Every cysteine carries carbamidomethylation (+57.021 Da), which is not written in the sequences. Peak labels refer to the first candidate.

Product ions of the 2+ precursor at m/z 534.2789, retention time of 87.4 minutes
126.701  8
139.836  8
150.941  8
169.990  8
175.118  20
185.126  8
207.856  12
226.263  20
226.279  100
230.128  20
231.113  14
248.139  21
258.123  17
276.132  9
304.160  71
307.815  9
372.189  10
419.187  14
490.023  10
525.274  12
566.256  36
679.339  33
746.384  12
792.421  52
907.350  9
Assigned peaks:
ion	m/z
y1	175.118
a2	248.139
b2-H2O	258.123
b2	276.132
y2	304.160
b3-NH3	372.189
y3	419.187
precursor-H2O²⁺	525.274
y4	566.256
y5	679.339
b6-H2O	746.384
y6	792.421
Hits:
#1 QFLLFDER	high, 99%
Modified residues: none | Chemical formula: C50H74N12O14 | Calculated mass: 1066.5447 Da | Protein match: Coenzyme Q-binding protein COQ10 START domain-containing protein (CHLRE_09g400627v5, A0A2K3DEZ2) | Residues whose order the peaks leave open: Q1-F2

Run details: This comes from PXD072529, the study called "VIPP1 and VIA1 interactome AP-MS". Species listed for the study: Synechocystis sp. PCC 6803 and Chlamydomonas reinhardtii. The study identifies interaction partners of the chloroplast protein VIA1 and the thylakoid remodelling factor VIPP1, using FLAG and anti-VIPP1 co-immunoprecipitation with mass spectrometry in Chlamydomonas reinhardtii under standard and high light, in wild type and via1 backgrounds, with bead-only or untagged controls. A FLAG IP of a tagged VIA1 ortholog in Synechocystis sp. PCC 6803 tests conservation. Conditions of this sample: extract: co-immunoprecipitation eluate, in-gel trypsin digest. The peptides come from proteins digested with trypsin. Fragmentation = HCD.